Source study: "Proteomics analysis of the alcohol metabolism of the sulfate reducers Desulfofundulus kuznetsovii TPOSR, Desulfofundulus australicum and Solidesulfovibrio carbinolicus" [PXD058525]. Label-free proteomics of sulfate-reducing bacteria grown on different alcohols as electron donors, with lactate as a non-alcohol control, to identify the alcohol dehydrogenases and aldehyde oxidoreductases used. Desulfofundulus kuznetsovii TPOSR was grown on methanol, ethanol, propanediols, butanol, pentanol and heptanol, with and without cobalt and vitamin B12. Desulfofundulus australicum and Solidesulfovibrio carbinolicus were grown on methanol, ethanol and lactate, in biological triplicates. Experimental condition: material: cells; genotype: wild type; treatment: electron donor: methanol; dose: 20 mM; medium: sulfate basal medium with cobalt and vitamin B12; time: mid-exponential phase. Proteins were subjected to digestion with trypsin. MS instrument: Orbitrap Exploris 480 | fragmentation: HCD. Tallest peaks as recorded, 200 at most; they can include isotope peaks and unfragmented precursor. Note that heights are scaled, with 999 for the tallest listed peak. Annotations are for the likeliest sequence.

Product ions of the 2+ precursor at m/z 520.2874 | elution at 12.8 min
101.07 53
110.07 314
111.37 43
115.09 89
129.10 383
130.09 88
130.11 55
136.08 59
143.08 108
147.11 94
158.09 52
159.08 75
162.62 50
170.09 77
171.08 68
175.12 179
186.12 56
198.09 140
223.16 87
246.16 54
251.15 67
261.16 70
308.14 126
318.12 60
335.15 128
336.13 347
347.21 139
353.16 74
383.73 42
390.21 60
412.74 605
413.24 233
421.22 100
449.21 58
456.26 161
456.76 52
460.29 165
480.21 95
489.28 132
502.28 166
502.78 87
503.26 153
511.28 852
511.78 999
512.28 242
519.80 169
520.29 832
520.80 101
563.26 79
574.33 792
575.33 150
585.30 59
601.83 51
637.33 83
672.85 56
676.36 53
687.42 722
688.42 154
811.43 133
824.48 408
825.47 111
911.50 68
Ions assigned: [(175.12, "y1 +R"), (246.16, "y2 +A"), (347.21, "y3 +T"), (460.29, "y4 +L"), (574.33, "y5 +N"), (687.42, "y6 +L"), (824.48, "y7 +H"), (412.74, "y7++"), (911.50, "y8 +S"), (456.26, "y8++"), (353.16, "b3 +QSH"), (158.09, "y1-NH3"), (198.09, "b2-H2O"), (335.15, "b3-H2O"), (336.13, "b3-NH3"), (449.21, "b4-NH3"), (563.26, "b5-NH3"), (101.07, "a1"), (511.28, "precursor-H2O++"), (511.78, "precursor-NH3++"), (223.16, "int. HL-CO"), (251.15, "int. HL"), (110.07, "immonium H"), (413.24, "y7++ iso1"), (456.76, "y8++ iso1"), (512.28, "precursor-NH3++ iso1"), (688.42, "y6 iso1")]
Proposed peptides:
1. QSHLNLTAR | near certain
Modified residues: none; Elemental formula: C43H74N16O14; Monoisotopic mass: 1038.5570 Da; Matched intensity: 64%; Bond coverage: 8 of 8; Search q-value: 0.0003; Protein match: Uncharacterized protein (C3Y92_13425, A0A4P6HS49); Residues whose order the peaks leave open: none